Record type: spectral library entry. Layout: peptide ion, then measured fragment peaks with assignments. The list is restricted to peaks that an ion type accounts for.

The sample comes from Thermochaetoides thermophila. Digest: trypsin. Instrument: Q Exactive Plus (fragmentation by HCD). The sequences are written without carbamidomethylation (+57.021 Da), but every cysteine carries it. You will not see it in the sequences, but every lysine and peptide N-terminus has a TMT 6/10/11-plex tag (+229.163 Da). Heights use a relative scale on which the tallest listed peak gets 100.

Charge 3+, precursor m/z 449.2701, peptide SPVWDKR
<pre>
159.091 : 10.4 imm(W)
175.119 : 11.6 y1
230.170 : 22.7 whole tag
266.691 : 100.0 y2++
289.206 : 4.6 a1
317.201 : 16.7 b1
324.205 : 2.5 y3++
485.327 : 5.2 a3
498.234 : 3.5 internal PVWD
513.322 : 15.8 b3
515.304 : 9.8 y6++
515.349 : 3.4 y2-NH3
532.376 : 2.8 y2
586.342 : 4.1 b6++
630.377 : 5.4 y3-NH3
699.403 : 3.1 b4
814.429 : 36.6 b5
816.447 : 6.3 y4-NH3
</pre>
Probability: 0.98

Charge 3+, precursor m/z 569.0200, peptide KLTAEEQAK
<pre>
230.170 : 100.0 whole tag
294.217 : 20.4 b1++
376.275 : 63.7 y1
401.282 : 33.1 b3++
447.311 : 40.5 y2
501.324 : 53.4 b5++
563.014 : 33.3 precursor-H2O+++
563.347 : 44.5 precursor-NH3+++
565.844 : 34.6 b6++
575.369 : 33.5 y3
629.876 : 29.5 b7++
704.412 : 30.3 y4
833.454 : 20.6 y5
904.487 : 26.0 y6
</pre>
Probability: 0.99